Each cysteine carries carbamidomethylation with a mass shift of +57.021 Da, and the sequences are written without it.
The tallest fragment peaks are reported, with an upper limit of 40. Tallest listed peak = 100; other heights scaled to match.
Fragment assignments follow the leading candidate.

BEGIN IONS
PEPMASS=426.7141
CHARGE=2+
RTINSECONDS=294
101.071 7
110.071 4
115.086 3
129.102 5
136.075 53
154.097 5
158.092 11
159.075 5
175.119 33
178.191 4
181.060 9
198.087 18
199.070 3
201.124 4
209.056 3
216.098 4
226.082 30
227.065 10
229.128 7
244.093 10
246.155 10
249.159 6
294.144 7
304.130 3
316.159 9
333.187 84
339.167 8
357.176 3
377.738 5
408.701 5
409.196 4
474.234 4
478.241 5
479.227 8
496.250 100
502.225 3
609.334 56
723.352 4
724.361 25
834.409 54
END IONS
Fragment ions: y1 175.119, y2 246.155, y3 333.187, y4 496.250, y5 609.334, y6 724.361, b2 244.093, b3 357.176, y1-NH3 158.092, y2-NH3 229.128, y3-NH3 316.159, y4-H2O 478.241, y4-NH3 479.227, b2-H2O 226.082, b2-NH3 227.065, b3-H2O 339.167, b4-H2O 502.225, a1 101.071, a2 216.098, internal SA 159.075, immonium Y 136.075
Top candidate: QDLYSAR (very high)
Modifications: none
Formula: C36H57N11O13
Explained intensity: 76%
Backbone bonds with an ion: 6 of 6
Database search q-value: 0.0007
Residues the ladder does not order: none

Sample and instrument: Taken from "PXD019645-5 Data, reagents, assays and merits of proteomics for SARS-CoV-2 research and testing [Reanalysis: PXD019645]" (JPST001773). Proteins were cut into peptides with trypsin. The experiment used Orbitrap Fusion Lumos as its mass spectrometer.